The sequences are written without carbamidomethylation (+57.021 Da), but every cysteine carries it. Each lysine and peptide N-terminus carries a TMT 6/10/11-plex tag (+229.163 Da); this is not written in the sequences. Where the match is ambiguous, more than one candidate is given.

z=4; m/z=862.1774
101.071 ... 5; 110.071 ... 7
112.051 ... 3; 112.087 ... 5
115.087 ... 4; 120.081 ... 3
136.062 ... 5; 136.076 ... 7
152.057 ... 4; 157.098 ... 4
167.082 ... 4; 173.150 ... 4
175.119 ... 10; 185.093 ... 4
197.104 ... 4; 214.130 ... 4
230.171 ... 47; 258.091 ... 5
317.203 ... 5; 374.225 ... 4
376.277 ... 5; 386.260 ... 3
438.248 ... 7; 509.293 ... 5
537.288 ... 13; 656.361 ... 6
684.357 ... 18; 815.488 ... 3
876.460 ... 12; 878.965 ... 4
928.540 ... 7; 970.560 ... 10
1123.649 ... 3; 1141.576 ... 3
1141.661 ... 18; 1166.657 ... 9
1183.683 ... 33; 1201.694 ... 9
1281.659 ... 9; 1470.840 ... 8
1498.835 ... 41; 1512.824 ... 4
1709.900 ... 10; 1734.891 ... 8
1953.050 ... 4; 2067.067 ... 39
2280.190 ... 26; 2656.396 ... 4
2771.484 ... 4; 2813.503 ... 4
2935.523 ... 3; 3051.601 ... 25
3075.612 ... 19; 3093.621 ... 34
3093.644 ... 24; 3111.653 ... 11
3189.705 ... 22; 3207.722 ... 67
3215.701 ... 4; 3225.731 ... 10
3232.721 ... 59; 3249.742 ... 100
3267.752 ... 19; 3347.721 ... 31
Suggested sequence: SGYFPSSSVKPCPVDGRPPIS(+79.97)RPPS(+79.97)R
Reliability: fair
Peaks accounted for: {"112.087": "imm. R-NH3", "120.081": "imm. F", "136.076": "imm. Y", "175.119": "y1", "230.171": "intact tag", "317.203": "b1", "374.225": "b2", "438.248": "y4-H3PO4", "509.293": "a3", "537.288": "b3", "656.361": "a4", "684.357": "b4", "815.488": "internal PSSSVK", "1141.576": "b9", "1281.659": "y11-H3PO4", "1470.840": "a10", "1498.835": "b10", "2067.067": "b15", "2280.190": "b17", "2656.396": "b21-H3PO4"}

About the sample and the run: The sample originates from Homo sapiens. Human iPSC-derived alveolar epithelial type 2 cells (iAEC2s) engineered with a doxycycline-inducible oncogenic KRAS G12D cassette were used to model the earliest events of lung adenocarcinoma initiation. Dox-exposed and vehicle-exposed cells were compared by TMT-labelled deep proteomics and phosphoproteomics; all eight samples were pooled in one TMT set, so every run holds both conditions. Sample conditions: strain: iPSC line with NKX2-1 GFP and SFTPC tdTomato reporters; material: iPSC-derived alveolar epithelial type 2 cells; genotype: doxycycline-inducible KRAS G12D in AAVS1; extract: phosphopeptide enrichment; tmt mix: doxycycline vs vehicle. Digestion protease: trypsin. Acquisition was done on Q Exactive HF-X. Processing: isotope clusters collapsed and converted to charge 1; other peaks left as measured.